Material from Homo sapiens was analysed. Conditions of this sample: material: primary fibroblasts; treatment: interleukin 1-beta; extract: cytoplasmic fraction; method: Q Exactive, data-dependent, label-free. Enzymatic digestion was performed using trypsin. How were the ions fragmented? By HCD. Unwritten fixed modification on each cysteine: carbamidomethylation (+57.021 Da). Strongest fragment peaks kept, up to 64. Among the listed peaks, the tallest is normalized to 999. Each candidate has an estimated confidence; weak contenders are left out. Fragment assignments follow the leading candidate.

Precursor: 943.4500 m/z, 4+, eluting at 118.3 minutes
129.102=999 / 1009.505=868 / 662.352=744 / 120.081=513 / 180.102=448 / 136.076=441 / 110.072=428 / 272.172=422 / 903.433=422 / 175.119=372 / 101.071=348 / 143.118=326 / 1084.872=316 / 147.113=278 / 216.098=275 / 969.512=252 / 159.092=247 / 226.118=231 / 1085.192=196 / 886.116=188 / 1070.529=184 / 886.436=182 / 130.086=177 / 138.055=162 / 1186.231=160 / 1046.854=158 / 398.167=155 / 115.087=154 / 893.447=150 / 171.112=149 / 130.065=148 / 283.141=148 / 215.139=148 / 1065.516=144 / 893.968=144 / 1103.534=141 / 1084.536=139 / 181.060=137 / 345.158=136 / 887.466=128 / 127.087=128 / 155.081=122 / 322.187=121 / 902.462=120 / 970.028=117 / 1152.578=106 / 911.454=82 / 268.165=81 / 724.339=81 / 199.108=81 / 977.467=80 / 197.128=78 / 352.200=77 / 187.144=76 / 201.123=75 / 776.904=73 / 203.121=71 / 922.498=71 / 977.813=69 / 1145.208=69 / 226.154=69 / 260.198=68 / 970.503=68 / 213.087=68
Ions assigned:
ion	m/z
y1 +R	175.119
y2 +P	272.172
y9	1070.529
y11(2+) +PR	662.352
y15(2+)	893.447
y23(3+)	886.116
y26(3+) +PSW	1009.505
y28(3+) +PQ	1084.536
y29(3+) +G	1103.534
b2 +SQ	216.098
y3-NH3	352.200
int. GPQ	283.141
immonium Q	101.071
immonium H	110.072
immonium F	120.081
immonium W	159.092
y28(3+) M+1	1084.872
Matches:
#1 SQSCGPQPSWGASCPELRPHVEPRPLPSFCPPR 0.90
Mods: only the fixed ones
Formula: C163H248N50O48S3
Precursor mass error: +1.2 ppm
Cleavages seen: 10 of 32
Observed mass: 3769.771 Da
Order taken from the database: S1-Q2, S3-C4, P6-Q7, P8-W10, G11-R18, P19-E22, P23-R24, P25-P31